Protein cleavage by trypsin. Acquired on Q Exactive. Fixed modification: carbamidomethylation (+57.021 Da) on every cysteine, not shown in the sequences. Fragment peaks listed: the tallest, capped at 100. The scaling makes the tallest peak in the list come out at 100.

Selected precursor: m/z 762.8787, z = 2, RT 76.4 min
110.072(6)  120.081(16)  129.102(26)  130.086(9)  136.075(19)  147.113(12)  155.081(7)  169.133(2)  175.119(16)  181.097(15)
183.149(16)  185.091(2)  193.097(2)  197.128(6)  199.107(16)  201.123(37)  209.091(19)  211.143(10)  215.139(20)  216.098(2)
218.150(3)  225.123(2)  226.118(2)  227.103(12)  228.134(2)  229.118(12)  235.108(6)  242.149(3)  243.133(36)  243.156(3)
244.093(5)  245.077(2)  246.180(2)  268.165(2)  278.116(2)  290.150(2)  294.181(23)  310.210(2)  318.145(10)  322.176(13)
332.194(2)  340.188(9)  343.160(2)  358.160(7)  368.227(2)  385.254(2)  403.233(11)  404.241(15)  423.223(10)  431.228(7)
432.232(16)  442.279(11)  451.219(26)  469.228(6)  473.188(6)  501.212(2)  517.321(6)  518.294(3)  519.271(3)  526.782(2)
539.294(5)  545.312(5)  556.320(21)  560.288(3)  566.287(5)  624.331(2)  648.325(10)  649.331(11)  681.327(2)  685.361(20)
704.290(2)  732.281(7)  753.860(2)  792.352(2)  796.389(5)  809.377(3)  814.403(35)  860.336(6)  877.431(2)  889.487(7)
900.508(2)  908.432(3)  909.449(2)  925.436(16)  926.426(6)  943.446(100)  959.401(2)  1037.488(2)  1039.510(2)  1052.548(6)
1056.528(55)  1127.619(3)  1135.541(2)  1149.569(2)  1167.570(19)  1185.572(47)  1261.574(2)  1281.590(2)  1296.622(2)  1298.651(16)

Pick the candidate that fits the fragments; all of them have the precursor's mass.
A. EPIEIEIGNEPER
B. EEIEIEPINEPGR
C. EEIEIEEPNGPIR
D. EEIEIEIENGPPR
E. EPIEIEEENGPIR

The answer is E. b and y ions matched in the spectrum: 9 for A, 3 for B, 5 for C, 2 for D and 13 for E.

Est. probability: 0.99
Assignments: y8 at 943.446; y9 at 1056.528; y10 at 1185.572; internal IE at 243.133; y7 at 814.403; b4-H2O at 451.219; y5 at 556.320; internal IE-CO at 215.139; y6 at 685.361; y10-H2O at 1167.570; b2-H2O at 209.091; internal PI-CO at 183.149; y11 at 1298.651; y8-H2O at 925.436; a2 at 199.107; y1 at 175.119; b3-H2O at 322.176; b2 at 227.103; y4 at 442.279; internal PI at 211.143; b3 at 340.188; internal GP at 155.081; y8-NH3 at 926.426; b4 at 469.228; y7-H2O at 796.389; internal EN at 244.093; y5-NH3 at 539.294; internal EN-CO at 216.098; y3-NH3 at 368.227; y9-NH3 at 1039.510; y3 at 385.254; internal IE-H2O at 225.123; internal GPI at 268.165